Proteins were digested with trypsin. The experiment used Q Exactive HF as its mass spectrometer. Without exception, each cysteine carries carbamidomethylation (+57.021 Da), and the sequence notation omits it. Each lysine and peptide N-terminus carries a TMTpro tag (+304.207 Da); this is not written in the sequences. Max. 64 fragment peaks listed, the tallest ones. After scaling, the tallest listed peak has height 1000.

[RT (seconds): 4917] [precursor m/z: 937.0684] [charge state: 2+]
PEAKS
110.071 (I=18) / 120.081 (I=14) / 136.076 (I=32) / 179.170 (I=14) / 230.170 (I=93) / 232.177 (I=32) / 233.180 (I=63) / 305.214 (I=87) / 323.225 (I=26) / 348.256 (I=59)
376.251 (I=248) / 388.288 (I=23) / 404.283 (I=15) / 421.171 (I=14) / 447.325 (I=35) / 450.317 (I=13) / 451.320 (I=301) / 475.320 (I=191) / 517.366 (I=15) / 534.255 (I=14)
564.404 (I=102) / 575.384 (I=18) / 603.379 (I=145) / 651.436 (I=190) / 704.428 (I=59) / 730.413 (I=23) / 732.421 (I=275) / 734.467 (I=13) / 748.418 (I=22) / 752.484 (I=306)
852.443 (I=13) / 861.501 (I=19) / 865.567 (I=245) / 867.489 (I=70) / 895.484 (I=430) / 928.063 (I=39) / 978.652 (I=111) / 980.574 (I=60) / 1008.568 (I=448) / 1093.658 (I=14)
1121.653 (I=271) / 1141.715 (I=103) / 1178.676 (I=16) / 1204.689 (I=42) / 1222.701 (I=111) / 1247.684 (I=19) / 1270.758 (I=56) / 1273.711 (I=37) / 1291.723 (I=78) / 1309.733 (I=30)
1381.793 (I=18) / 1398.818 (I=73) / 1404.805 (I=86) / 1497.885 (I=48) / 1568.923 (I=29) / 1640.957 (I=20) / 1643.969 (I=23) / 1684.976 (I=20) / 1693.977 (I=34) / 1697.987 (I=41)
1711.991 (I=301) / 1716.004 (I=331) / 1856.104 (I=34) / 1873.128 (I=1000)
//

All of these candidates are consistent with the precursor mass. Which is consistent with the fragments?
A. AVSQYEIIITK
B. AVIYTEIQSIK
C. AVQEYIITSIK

Answer: C, AVQEYIITSIK.

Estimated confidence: 0.99
Interpreted peaks: 136.076 Imm-Y | 305.214 whole tag | 348.256 a1 | 376.251 b1 | 421.171 int QEY | 447.325 a2 | 451.320 y1 | 475.320 b2 | 534.255 int QEYI | 564.404 y2 | 575.384 a3 | 603.379 b3 | 651.436 y3 | 704.428 a4 | 732.421 b4 | 734.467 y4-H2O | 752.484 y4 | 865.567 y5 | 867.489 a5 | 895.484 b5 | 928.063 precursor-H2O++ | 978.652 y6 | 980.574 a6 | 1008.568 b6 | 1093.658 a7 | 1121.653 b7 | 1141.715 y7 | 1204.689 b8-H2O | 1222.701 b8 | 1270.758 y8 | 1291.723 b9-H2O | 1309.733 b9 | 1381.793 y9-NH3 | 1398.818 y9 | 1404.805 b10-H2O | 1497.885 y10 | 1873.128 precursor